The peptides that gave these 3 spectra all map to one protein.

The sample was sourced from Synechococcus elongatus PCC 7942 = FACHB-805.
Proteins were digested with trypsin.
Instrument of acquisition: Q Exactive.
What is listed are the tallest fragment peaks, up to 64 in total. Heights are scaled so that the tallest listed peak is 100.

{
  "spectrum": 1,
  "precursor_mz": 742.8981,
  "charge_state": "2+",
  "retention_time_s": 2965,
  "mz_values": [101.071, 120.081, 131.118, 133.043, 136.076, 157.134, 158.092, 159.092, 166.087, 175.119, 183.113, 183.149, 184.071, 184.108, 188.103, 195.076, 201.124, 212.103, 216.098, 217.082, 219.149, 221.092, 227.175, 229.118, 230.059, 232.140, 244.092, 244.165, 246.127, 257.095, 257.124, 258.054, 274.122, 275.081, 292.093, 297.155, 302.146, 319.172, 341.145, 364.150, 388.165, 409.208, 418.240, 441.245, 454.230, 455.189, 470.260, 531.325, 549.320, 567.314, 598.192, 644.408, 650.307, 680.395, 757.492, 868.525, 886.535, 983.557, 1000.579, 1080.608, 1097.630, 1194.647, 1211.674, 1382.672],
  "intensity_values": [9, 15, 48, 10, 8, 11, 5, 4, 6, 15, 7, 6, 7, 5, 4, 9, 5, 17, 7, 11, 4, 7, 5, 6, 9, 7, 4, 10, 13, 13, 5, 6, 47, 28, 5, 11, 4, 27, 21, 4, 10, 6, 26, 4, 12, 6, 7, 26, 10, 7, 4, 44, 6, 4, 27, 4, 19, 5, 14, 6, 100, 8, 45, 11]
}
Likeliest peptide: IC[+57.0215]NPNEILIVSGR, probability 99%
What each peak is: 175.119 y1; 232.140 y2; 319.172 y3; 418.240 y4; 531.325 y5; 644.408 y6; 757.492 y7; 886.535 y8; 1000.579 y9; 1097.630 y10; 549.320 y10++; 1211.674 y11; 274.122 b2; 388.165 b3; 158.092 y1-NH3; 302.146 y3-NH3; 868.525 y8-H2O; 983.557 y9-NH3; 1080.608 y10-NH3; 1194.647 y11-NH3; 246.127 a2; 184.108 int(NP-CO); 212.103 int(NP); 216.098 int(NE-CO); 227.175 int(IL); 244.092 int(NE); 275.081 int(C[+57.0215]N); 341.145 int(PNE); 454.230 int(PNEI); 455.189 int(NPNE); 470.260 int(NEIL); 567.314 int(PNEIL); 680.395 int(PNEILI); 133.043 imm C(cam)

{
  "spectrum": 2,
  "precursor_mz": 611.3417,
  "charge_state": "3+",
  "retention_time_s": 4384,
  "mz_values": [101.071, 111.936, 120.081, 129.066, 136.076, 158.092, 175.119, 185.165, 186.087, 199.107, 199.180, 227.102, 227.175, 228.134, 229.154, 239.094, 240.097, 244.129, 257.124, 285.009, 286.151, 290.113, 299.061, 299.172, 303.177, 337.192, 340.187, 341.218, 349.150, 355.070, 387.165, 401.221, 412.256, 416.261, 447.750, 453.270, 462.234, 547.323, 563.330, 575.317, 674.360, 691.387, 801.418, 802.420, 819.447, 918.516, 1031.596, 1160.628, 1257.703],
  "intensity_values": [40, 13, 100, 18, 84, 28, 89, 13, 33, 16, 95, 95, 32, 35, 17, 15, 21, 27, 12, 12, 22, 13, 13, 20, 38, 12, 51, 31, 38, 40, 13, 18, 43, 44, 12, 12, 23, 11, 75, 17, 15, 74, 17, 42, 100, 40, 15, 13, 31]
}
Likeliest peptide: LINAYPEIVQQFLQR, probability 99%
What each peak is: 175.119 y1; 303.177 y2; 416.261 y3; 563.330 y4; 691.387 y5; 819.447 y6; 918.516 y7; 1031.596 y8; 1257.703 y10; 227.175 b2; 341.218 b3; 412.256 b4; 575.317 b5; 801.418 b7; 158.092 y1-NH3; 286.151 y2-NH3; 674.360 y5-NH3; 802.420 y6-NH3; 199.180 a2; 547.323 a5; 186.087 int(NA); 199.107 int(PE-CO); 227.102 int(PE); 228.134 int(IN); 257.124 int(QQ); 299.172 int(INA); 340.187 int(PEI); 349.150 int(NAY); 462.234 int(INAY); 101.071 imm Q; 120.081 imm F; 136.076 imm Y

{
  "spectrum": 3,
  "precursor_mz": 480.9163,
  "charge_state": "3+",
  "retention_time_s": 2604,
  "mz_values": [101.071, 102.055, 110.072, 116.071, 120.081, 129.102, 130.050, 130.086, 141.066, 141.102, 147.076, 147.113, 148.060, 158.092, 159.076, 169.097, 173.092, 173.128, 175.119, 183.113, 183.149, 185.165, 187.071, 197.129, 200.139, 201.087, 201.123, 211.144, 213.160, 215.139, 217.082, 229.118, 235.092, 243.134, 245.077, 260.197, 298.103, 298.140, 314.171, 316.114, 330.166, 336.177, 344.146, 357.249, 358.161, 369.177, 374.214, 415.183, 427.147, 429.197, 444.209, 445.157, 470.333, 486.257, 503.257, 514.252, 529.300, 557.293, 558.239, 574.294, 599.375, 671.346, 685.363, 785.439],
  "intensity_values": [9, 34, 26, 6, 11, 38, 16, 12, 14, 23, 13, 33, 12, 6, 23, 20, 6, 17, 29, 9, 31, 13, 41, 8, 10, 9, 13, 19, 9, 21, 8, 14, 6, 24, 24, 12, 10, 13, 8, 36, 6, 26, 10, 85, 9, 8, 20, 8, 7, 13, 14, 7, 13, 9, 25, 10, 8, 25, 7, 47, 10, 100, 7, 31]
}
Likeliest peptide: LEADEVLPAEAQR, probability 99%
What each peak is: 175.119 y1; 374.214 y3; 503.257 y4; 574.294 y5; 671.346 y6; 336.177 y6++; 243.134 b2; 314.171 b3; 429.197 b4; 558.239 b5; 158.092 y1-NH3; 215.139 a2; 298.103 int(EAD-H2O); 298.140 int(PAE); 316.114 int(EAD); 344.146 int(DEV); 369.177 int(PAEA); 415.183 int(ADEV); 445.157 int(EADE); 101.071 imm Q; 102.055 imm E

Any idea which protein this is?
Band 7 protein (SEA0026, Q54705).

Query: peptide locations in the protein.
ICNPNEILIVSGR (55-67), LEADEVLPAEAQR (318-330), LINAYPEIVQQFLQR (411-425).

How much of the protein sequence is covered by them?
A total of 41 of 446 residues (9%).